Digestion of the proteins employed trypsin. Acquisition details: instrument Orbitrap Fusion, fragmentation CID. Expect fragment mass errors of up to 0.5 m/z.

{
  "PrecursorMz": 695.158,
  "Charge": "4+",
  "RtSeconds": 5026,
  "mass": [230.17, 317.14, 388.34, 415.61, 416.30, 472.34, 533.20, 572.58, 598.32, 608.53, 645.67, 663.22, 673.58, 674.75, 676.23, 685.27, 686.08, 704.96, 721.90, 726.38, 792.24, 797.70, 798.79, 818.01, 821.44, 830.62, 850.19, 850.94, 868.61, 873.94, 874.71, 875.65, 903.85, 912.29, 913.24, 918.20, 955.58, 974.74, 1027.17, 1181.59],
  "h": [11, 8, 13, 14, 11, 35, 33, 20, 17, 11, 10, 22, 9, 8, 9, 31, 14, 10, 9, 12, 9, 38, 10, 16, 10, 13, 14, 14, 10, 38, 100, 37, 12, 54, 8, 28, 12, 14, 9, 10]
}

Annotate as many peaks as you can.
* 317.14 = b1
* 388.34 = b2
* 472.34 = y4++
* 533.20 = y10+++
* 572.58 = y6++
* 598.32 = b4
* 608.53 = y12+++
* 704.96 = b11++
* 726.38 = b5
* 797.70 = y17+++
* 818.01 = b13++
* 821.44 = y18+++
* 830.62 = y3
* 912.29 = y12++
* 918.20 = b15++
* 955.58 = b7
* 974.74 = b16++
* 1181.59 = b9

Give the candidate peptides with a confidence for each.
(tmt)-SAPIQTQPEARPEAELPK(tmt)K(tmt) - near certain

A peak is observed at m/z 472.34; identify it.
The ion observed at m/z 472.34 is y4++. It represents the last 4 residues (LPKK), charge 2+.

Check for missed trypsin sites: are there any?
The count is 1, after K18.